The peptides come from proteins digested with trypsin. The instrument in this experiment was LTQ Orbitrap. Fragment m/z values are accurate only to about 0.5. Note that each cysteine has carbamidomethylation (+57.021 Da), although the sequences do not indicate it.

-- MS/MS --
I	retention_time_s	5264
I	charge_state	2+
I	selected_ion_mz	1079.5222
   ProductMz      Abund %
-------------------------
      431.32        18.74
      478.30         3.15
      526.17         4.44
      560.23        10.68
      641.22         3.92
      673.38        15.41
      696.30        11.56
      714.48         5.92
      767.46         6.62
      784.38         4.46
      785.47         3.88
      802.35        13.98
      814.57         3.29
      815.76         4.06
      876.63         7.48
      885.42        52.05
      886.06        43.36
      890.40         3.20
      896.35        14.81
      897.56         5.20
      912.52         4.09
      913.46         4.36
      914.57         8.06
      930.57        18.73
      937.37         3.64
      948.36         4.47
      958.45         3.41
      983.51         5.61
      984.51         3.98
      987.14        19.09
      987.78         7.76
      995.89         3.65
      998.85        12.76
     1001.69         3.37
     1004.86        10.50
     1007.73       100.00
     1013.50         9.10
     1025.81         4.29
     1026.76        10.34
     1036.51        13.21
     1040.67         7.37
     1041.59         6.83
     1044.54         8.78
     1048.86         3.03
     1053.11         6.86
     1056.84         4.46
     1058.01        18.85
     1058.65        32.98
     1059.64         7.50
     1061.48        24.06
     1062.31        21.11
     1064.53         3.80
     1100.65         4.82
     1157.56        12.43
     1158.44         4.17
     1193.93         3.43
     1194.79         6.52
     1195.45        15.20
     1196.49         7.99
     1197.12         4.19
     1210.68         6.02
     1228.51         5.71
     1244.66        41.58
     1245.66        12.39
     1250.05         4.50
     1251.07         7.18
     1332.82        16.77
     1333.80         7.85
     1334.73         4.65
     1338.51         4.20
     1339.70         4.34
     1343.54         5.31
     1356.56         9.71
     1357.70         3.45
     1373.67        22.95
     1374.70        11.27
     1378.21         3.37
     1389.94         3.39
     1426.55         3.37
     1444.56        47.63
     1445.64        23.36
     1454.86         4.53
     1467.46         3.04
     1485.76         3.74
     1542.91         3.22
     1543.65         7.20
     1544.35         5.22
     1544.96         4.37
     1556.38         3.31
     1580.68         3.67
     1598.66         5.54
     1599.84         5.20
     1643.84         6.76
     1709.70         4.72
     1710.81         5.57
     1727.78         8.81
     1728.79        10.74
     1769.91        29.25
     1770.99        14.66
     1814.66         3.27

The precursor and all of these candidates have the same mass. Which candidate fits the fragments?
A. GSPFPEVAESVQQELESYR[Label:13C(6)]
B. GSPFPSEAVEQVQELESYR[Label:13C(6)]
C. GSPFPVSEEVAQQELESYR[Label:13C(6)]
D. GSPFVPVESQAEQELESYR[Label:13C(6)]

A; GSPFPEVAESVQQELESYR[Label:13C(6)]. Ion matches (b and y): 25 for A, 16 for B, 17 for C and 15 for D.

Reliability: 0.99
Ions assigned:
431.32: y3
560.23: y4
673.38: y5
802.35: y6
930.57: y7
1058.65: y8
1157.56: y9
1244.66: y10
1373.67: y11
1444.56: y12
1543.65: y13
1769.91: y15
885.42: y15^2+
1007.73: y17^2+
714.48: b7
914.57: b9
1100.65: b11
1228.51: b12
1356.56: b13
1485.76: b14
1598.66: b15
1727.78: b16
784.38: y6-H2O
912.52: y7-H2O
913.46: y7-NH3
696.30: b7-H2O
767.46: b8-H2O
896.35: b9-H2O
983.51: b10-H2O
1210.68: b12-H2O
1338.51: b13-H2O
1339.70: b13-NH3
1580.68: b15-H2O
1709.70: b16-H2O
1710.81: b16-NH3
984.51: b10-H2O isotope
1059.64: y8 isotope
1158.44: y9 isotope
1245.66: y10 isotope
1357.70: b13 isotope
1374.70: y11 isotope
1445.64: y12 isotope
1599.84: b15 isotope
1728.79: b16 isotope
1770.99: y15 isotope